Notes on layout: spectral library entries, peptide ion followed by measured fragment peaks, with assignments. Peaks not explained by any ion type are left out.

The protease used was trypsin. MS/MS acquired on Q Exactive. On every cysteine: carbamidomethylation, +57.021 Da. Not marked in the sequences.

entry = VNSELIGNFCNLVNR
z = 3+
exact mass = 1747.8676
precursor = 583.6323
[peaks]
    102.06	6 [immonium E]
    120.08	100 [immonium F]
    133.04	12 [immonium C(cam)]
    158.09	5 [y(1)-NH3]
    175.12	28 [y(1)]
    197.09	3 [b(2)-NH3]
    214.12	17 [b(2)]
    272.14	15 [y(2)-NH3]
    283.14	3 [b(3)-H2O]
    285.16	3 [internal-IGN]
    289.16	15 [y(2)]
    312.16	3 [internal-SEL-H2O]
    313.11	5 [internal-NSE-H2O]
    319.14	7 [internal-GNF]
    327.20	2 [internal-NLV]
    330.17	14 [internal-SEL]
    331.13	12 [internal-NSE]
    371.21	2 [y(3)-NH3]
    388.17	7 [internal-CNL]
    388.23	32 [y(3)]
    412.18	3 [b(4)-H2O]
    430.19	3 [b(4)]
    444.21	10 [internal-NSEL]
    501.32	14 [y(4)]
    525.26	3 [b(5)-H2O]
    543.28	7 [b(5)]
    598.33	11 [y(5)-NH3]
    615.36	40 [y(5)]
    758.36	3 [y(6)-NH3]
    775.39	37 [y(6)]
    922.45	13 [y(7)]
    1093.52	13 [y(9)]
Assignment confidence: secure